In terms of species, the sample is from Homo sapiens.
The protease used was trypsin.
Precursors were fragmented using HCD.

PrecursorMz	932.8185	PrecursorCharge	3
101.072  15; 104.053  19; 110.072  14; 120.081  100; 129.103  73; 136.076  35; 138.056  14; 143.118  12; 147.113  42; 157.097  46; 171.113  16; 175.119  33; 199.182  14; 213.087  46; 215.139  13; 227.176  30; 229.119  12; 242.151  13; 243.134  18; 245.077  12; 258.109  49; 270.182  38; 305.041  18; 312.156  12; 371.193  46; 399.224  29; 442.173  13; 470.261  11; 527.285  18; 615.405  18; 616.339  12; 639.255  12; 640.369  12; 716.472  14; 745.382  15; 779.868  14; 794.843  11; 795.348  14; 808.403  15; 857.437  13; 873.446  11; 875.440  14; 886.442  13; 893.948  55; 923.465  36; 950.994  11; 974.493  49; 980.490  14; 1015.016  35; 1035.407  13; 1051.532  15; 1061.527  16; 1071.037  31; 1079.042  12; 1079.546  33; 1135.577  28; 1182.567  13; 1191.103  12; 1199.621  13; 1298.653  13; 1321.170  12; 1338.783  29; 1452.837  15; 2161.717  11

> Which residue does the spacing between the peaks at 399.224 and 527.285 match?
Subtraction gives 128.061, which matches the residue mass of glutamine (Q) (128.059).

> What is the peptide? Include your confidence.
1. [Carbamyl]-LLEQLQEIGQEKEQLTQELQEAR (near certain, 99%)

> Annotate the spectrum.
129.10 a1
893.95 y15 2+
974.49 y8
157.10 b1
371.19 int. LEQ
270.18 b2
1015.02 y17 2+
175.12 y1
399.22 b3
1135.58 y19 2+
527.29 b4
101.07 imm. Q
745.38 y6
1199.62 y20 2+
1191.10 y20-NH3 2+
1079.04 y18 2+
616.34 y5
640.37 b5
873.45 y7

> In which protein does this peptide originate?
GRIP1-associated protein 1 (GRIPAP1, Q4V328), residues 401 to 423.

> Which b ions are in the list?
b1, b2, b3, b4 and b5.

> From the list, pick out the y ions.
y1, y5, y6, y7, y8, y15, y17, y18, y19 and y20.

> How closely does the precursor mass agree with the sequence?
The expected m/z is 932.8173, making the error +1.3 ppm.